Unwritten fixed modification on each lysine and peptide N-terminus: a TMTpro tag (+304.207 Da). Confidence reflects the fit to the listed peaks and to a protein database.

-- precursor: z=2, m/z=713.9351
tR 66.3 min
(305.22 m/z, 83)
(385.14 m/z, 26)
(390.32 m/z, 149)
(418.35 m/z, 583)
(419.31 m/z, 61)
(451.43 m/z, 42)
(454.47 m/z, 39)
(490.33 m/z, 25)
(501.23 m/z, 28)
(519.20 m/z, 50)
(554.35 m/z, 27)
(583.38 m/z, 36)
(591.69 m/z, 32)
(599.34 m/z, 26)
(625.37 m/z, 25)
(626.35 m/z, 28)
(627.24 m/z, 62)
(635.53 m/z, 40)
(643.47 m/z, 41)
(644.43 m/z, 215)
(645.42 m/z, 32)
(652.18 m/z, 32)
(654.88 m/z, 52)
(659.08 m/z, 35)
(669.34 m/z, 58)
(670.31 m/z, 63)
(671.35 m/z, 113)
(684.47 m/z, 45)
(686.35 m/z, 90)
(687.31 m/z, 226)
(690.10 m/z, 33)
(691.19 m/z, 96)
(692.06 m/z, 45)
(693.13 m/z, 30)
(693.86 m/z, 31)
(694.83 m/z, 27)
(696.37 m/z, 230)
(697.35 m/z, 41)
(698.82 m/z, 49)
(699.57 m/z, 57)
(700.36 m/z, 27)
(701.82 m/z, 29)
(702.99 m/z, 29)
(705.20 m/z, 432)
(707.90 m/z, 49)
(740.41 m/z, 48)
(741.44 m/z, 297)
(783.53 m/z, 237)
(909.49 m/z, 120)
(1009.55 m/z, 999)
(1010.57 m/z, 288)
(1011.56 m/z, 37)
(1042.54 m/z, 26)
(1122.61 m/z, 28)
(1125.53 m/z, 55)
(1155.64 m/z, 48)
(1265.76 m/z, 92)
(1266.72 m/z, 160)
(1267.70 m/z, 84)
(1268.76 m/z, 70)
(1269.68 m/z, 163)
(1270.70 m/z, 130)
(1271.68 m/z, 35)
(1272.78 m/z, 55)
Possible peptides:
1. LPEPTTVLPR: 0.90
Elemental formula: C59[13C]7H112N14[15N]2O18 | Calculated monoisotopic mass: 1425.8516 Da | Precursor mass error: +2.8 ppm | Explained intensity: 55% | Backbone bonds with an ion: 5 of 9 | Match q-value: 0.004 | Stretches of unproven order: P2-E3, T5-V7, P9-R10
Ion assignments:
(305.22 m/z, 83) = unknown
(385.14 m/z, 26) = y3
(390.32 m/z, 149) = a1
(418.35 m/z, 583) = b1
(419.31 m/z, 61) = b1 13C
(451.43 m/z, 42) = unknown
(454.47 m/z, 39) = unknown
(490.33 m/z, 25) = unknown
(501.23 m/z, 28) = unknown
(519.20 m/z, 50) = unknown
(554.35 m/z, 27) = unknown
(583.38 m/z, 36) = unknown
(591.69 m/z, 32) = unknown
(599.34 m/z, 26) = unknown
(625.37 m/z, 25) = unknown
(626.35 m/z, 28) = b3-H2O
(627.24 m/z, 62) = unknown
(635.53 m/z, 40) = unknown
(643.47 m/z, 41) = unknown
(644.43 m/z, 215) = b3
(645.42 m/z, 32) = b3 13C
(652.18 m/z, 32) = unknown
(654.88 m/z, 52) = unknown
(659.08 m/z, 35) = unknown
(669.34 m/z, 58) = y6-NH3
(670.31 m/z, 63) = unknown
(671.35 m/z, 113) = unknown
(684.47 m/z, 45) = unknown
(686.35 m/z, 90) = y6
(687.31 m/z, 226) = unknown
(690.10 m/z, 33) = unknown
(691.19 m/z, 96) = unknown
(692.06 m/z, 45) = unknown
(693.13 m/z, 30) = unknown
(693.86 m/z, 31) = unknown
(694.83 m/z, 27) = unknown
(696.37 m/z, 230) = unknown
(697.35 m/z, 41) = unknown
(698.82 m/z, 49) = unknown
(699.57 m/z, 57) = unknown
(700.36 m/z, 27) = unknown
(701.82 m/z, 29) = unknown
(702.99 m/z, 29) = unknown
(705.20 m/z, 432) = precursor-H2O(2+)
(707.90 m/z, 49) = unknown
(740.41 m/z, 48) = unknown
(741.44 m/z, 297) = b4
(783.53 m/z, 237) = y7
(909.49 m/z, 120) = unknown
(1009.55 m/z, 999) = y9
(1010.57 m/z, 288) = y9 13C
(1011.56 m/z, 37) = unknown
(1042.54 m/z, 26) = b7
(1122.61 m/z, 28) = unknown
(1125.53 m/z, 55) = unknown
(1155.64 m/z, 48) = b8
(1265.76 m/z, 92) = unknown
(1266.72 m/z, 160) = unknown
(1267.70 m/z, 84) = unknown
(1268.76 m/z, 70) = unknown
(1269.68 m/z, 163) = unknown
(1270.70 m/z, 130) = unknown
(1271.68 m/z, 35) = unknown
(1272.78 m/z, 55) = unknown

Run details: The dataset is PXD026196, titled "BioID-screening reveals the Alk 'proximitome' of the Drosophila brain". Origin (species): Drosophila melanogaster. Cleaved with trypsin. Acquired on Orbitrap Fusion Lumos with CID. Fragment m/z values are accurate only to about 0.5.